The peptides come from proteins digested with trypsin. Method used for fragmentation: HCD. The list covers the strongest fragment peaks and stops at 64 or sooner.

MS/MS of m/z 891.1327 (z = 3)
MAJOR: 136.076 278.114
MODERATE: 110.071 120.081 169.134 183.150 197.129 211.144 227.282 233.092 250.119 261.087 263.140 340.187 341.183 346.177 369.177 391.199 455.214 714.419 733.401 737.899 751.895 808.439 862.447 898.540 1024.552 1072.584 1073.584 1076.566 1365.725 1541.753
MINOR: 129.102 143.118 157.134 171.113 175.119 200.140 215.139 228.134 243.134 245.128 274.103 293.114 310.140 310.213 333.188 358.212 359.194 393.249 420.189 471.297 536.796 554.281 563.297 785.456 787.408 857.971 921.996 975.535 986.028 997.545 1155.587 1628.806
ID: YNIEPVITLSHFEMPLHLVQQY
ID confidence: 90%
Runners-up: none
Modifications: none
Chemical formula: C125H187N29O34S
Intensity explained: 41%
Cleavages seen: 8 of 21
Neutral mass: 2670.376 Da
Cleavage: one end was not made by the enzyme
Peak identities:
310.140 y2
787.408 y6
997.545 y8
1541.753 y12
1628.806 y13
1076.566 y18^2
278.114 b2
391.199 b3
293.114 y2-NH3
420.189 y3-H2O
862.447 y14-H2O^2
261.087 b2-NH3
250.119 a2
310.213 int(PVI)
340.187 int(IEP)
110.071 Imm-H
120.081 Imm-F
136.076 Imm-Y